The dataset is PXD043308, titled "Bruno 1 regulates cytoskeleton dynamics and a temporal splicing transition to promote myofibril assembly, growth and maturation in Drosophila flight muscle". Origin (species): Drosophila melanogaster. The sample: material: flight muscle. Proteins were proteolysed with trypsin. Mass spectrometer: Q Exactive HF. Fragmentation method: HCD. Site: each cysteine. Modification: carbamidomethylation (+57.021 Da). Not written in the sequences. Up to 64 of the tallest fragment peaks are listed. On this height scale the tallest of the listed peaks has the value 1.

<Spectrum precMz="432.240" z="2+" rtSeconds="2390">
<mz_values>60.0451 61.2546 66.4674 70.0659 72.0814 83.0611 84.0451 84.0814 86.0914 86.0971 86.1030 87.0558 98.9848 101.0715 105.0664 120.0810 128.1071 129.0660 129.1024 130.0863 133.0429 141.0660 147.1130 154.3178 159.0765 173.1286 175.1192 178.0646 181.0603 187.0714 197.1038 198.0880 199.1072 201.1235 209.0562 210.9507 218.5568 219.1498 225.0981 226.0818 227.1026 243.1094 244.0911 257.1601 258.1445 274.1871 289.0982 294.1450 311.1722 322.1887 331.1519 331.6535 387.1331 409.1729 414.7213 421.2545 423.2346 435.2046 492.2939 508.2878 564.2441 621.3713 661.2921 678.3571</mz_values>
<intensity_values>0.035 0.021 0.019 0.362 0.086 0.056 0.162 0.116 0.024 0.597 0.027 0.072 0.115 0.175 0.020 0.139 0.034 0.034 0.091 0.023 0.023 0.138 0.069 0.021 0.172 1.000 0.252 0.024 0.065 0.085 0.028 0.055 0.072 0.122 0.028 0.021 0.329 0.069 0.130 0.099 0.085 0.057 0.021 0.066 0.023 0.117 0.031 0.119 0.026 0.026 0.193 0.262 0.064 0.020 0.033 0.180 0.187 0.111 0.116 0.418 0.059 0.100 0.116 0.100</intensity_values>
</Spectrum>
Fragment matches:
y1 175.1192
y2 274.1871
y3 421.2545
y4 508.2878
y5 621.3713
b2 243.1094
y2-NH3 257.1601
b2-H2O 225.0981
b2-NH3 226.0818
a1 101.0715
parent-H2O^2 423.2346
immonium S 60.0451
immonium V 72.0814
immonium Q-NH3 84.0451
immonium L/I 86.0971
immonium N 87.0558
immonium F 120.0810
Peptide call: QNISFVR
Certainty: firm, 99%
Alternatives: none
Modified residues: none
Chemical formula: C38H62N12O11
Share of listed intensity explained: 38%
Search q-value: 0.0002
From protein: Protein Obscurin (Obsc, A8DYP0)
Location: 4104-4110
Precursor neutral mass: 862.465 Da